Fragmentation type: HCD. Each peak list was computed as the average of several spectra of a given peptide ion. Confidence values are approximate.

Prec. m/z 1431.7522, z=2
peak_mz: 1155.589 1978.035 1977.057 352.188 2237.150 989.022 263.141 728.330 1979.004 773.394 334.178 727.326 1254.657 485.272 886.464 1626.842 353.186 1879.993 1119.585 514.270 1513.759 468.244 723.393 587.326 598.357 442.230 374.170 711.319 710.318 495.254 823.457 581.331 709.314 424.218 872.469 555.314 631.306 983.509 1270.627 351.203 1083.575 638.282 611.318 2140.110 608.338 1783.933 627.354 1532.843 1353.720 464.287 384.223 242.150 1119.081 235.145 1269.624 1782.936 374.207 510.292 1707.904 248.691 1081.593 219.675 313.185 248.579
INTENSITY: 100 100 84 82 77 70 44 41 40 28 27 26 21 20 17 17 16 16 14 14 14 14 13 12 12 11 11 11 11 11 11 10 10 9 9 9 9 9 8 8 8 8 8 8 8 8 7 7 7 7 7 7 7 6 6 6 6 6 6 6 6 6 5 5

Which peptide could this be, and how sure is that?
{"IAAEGALPYPPGVLC(cam)VVPGEVWGGAVQR": "99%"}

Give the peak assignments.
m/z 587.326: y6
m/z 773.394: y7
m/z 872.469: y8
m/z 1155.589: y11
m/z 1254.657: y12
m/z 1353.720: y13
m/z 1513.759: y14
m/z 1626.842: y15
m/z 1782.936: y17
m/z 1879.993: y18
m/z 1977.057: y19
m/z 989.022: y19++
m/z 2140.110: y20
m/z 2237.150: y21
m/z 1119.081: y21++
m/z 442.230: b5
m/z 723.393: b8
m/z 886.464: b9
m/z 983.509: b10
m/z 1707.904: b17
m/z 424.218: b5-H2O
m/z 495.254: b6-H2O
m/z 608.338: b7-H2O
m/z 1119.585: b12-H2O
m/z 242.150: int(GAL)
m/z 351.203: int(PPGV)
m/z 374.207: int(LPY)
m/z 464.287: int(PPGVL)
m/z 611.318: int(PYPPGV)
m/z 1783.933: y17 13C
m/z 1978.035: y19 13C

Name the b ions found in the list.
b5, b8, b9, b10 and b17.

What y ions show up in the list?
y6, y7, y8, y11, y12, y13, y14, y15, y17, y18, y19, y20 and y21.

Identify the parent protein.
Constitutive ornithine decarboxylase (speC, P21169), residues 644 to 671.

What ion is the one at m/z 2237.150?
The peak at m/z 2237.150 is the ion y21, which here means the last 21 residues (PYPPGVLCVVPGEVWGGAVQR), charge 1+.